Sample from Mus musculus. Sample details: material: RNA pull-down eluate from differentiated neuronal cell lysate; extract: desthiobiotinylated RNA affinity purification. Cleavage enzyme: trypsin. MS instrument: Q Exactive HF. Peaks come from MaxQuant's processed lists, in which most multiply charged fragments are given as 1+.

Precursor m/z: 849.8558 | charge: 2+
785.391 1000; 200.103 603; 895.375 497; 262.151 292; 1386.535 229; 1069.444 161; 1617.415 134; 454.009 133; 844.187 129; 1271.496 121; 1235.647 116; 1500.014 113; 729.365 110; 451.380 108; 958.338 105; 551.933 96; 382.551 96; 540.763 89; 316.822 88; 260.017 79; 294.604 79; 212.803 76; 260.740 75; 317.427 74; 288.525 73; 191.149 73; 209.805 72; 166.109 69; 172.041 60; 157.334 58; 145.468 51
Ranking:
- AQLDSDSSSGSASEDSR (probable)
Theoretical neutral mass: 1697.6976 Da
Mass error: -0.3 ppm
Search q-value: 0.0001
Organism: Mus musculus
Measured neutral mass: 1697.697 Da
Order taken from the database: A1-Q2, S5-D6, S9-D15, S16-R17
Peaks accounted for: 262.151 = y2, 895.375 = y9, 1069.444 = y11, 1271.496 = y13, 1386.535 = y14, 200.103 = b2